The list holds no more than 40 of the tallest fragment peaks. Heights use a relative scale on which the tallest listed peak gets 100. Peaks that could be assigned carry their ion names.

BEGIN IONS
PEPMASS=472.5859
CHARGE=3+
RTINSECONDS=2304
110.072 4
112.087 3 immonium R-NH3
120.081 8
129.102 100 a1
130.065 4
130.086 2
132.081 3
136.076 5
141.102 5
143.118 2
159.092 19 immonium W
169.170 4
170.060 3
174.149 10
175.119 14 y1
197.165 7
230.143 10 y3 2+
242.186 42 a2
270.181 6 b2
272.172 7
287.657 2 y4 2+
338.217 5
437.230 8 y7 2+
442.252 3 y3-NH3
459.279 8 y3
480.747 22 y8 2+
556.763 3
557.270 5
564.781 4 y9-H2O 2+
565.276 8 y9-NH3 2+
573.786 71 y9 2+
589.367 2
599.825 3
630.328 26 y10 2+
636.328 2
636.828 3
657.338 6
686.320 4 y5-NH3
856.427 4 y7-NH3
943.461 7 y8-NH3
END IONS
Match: (+57.02)-VLWSGLEDQRR (90%)
Elemental formula: C61H98N20O19
Calculated monoisotopic mass: 1414.7317 Da
Precursor error: +2.9 ppm
Organism: Mus musculus
Observed mass: 1414.736 Da
Stretches of unproven order: G5-E7, Q9-R10

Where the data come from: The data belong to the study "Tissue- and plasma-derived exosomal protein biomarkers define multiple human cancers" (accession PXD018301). Species listed for the study: Homo sapiens and Mus musculus. The study profiles the proteome of exosomes and exomeres from cancer cell lines, tissue explants, plasma and other bodily fluids to find pan-exosome markers and cancer-specific exosomal protein biomarkers. Experimental condition: strain: 4T1 (breast cancer cell line); material: exosomes from cell culture supernatant; extract: sequential ultracentrifugation, tryptic digest. Peptides were generated by digestion with trypsin. The fragments were produced by HCD.